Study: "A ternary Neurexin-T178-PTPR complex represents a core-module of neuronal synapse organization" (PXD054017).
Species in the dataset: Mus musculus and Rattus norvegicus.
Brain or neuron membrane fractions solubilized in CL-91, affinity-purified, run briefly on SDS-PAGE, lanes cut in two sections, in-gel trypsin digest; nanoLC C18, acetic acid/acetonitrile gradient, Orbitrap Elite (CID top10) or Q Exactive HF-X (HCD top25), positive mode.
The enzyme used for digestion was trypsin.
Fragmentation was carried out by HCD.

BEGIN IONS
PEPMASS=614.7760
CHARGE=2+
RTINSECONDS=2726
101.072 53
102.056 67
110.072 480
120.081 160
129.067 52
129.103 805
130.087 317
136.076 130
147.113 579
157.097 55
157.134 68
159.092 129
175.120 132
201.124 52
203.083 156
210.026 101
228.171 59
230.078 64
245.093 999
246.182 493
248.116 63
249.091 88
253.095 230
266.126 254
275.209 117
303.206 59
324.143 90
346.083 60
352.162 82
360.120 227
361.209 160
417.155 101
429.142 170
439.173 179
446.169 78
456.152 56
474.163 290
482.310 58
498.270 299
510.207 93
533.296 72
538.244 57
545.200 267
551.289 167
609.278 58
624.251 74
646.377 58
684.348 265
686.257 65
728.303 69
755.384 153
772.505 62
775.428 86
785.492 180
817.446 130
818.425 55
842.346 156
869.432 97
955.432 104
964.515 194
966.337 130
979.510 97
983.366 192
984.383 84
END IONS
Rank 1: FN[Ammonia-loss]DNAWHDVK, 0.75
Explained peaks: y(1) = 147.113, y(2) = 246.182, y(3) = 361.209, y(4) = 498.270, y(5) = 684.348, y(6) = 755.384, y(7) = 869.432, b(2) = 245.093, b(3) = 360.120, b(4) = 474.163, b(5) = 545.200, b(8) = 983.366, y(1)-18 = 129.103, y(1)-17 = 130.087, y(2)-18 = 228.171, b(4)-18 = 456.152, b(8)-17 = 966.337, a(4) = 446.169, internal DN = 230.078, internal HD = 253.095, internal HDV = 352.162, internal WHD = 439.173, internal WHDV = 538.244, imm H = 110.072, imm F = 120.081, imm W = 159.092